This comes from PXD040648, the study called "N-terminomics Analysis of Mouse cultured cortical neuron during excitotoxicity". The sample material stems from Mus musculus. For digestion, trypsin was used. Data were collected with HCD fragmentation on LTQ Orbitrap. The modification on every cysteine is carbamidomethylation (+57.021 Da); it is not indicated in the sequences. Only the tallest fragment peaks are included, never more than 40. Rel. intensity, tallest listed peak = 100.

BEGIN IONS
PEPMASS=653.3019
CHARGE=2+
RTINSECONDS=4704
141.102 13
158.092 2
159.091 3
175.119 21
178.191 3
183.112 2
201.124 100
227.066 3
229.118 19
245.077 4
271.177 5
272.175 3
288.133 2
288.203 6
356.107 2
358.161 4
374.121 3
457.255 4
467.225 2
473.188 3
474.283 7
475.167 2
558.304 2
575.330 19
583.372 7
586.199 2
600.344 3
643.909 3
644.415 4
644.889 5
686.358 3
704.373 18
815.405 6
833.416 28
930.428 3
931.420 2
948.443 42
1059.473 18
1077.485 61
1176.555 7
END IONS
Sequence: unassigned
Observed mass: 1304.589 Da